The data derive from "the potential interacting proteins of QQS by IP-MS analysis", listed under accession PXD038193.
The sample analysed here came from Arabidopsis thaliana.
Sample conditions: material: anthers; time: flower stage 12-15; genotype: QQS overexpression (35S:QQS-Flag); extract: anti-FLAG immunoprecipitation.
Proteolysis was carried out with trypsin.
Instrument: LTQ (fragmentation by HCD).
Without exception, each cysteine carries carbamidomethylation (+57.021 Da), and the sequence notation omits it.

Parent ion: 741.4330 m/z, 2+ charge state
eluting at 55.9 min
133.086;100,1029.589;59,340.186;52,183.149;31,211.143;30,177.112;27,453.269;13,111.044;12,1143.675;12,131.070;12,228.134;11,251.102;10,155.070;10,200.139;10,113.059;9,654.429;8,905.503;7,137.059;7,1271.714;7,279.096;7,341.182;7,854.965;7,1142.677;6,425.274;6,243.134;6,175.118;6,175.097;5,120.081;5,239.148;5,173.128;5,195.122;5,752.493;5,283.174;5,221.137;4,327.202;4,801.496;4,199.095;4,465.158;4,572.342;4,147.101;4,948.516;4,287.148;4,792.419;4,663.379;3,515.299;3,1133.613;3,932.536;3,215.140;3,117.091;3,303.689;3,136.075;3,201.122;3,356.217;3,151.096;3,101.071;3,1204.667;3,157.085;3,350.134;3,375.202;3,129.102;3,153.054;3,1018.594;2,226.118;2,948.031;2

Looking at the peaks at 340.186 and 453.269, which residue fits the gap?
Delta = 113.083; match: leucine or isoleucine (L/I) (residue mass 113.084).

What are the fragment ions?
175.12 y1; 654.43 y6; 801.50 y7; 932.54 y8; 1029.59 y9; 515.30 y9++; 1142.68 y10; 1271.71 y11; 211.14 b2; 340.19 b3; 453.27 b4; 183.15 a2; 425.27 a4; 356.22 int LEL; 120.08 imm. F

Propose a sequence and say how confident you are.
1) PLELPMFPLVLGR | near certain